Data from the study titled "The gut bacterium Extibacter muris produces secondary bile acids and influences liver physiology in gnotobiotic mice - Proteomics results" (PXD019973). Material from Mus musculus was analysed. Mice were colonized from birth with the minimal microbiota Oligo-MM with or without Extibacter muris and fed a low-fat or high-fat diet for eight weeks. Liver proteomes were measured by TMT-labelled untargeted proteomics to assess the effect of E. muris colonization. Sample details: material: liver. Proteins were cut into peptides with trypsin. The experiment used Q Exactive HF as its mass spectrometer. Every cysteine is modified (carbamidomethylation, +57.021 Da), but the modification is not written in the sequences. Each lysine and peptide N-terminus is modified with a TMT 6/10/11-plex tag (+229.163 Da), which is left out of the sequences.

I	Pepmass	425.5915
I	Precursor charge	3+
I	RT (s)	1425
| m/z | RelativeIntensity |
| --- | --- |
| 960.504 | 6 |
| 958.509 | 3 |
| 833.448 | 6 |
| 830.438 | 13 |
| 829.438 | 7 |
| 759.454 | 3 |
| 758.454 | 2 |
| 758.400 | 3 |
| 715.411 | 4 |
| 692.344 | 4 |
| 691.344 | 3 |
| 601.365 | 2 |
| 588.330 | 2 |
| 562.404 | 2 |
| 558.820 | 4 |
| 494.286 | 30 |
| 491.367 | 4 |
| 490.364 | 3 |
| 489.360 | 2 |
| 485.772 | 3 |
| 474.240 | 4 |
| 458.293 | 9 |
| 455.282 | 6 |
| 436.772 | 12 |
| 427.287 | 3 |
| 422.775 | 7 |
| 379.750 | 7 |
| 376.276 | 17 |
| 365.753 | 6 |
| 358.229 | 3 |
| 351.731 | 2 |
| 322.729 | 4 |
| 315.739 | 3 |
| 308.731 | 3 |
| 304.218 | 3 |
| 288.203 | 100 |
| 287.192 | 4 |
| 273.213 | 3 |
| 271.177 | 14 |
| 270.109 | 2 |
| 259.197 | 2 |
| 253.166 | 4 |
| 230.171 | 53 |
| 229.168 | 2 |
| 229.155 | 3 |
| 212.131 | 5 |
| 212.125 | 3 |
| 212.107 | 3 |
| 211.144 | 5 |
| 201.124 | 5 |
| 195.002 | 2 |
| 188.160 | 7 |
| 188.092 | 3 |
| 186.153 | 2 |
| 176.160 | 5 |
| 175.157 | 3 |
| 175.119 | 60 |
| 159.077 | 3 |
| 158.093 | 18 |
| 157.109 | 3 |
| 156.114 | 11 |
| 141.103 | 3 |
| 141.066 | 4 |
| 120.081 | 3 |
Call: GKNNDLR (confidence 0.99)
Mods: only the fixed ones
Calculated monoisotopic mass: 1273.7508 Da
Error: +1.4 ppm
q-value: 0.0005
Organism: Mus musculus
Stretches of unproven order: none
Fragment annotation:
- 157.109: y1-18
- 158.093: y1-17
- 175.119: y1
- 230.171: whole tag
- 259.197: a1
- 271.177: y2-17
- 287.192: b1
- 288.203: y2
- 322.729: b2(2+)
- 379.750: b3(2+)
- 436.772: b4(2+)
- 485.772: b5-17(2+)
- 494.286: b5(2+)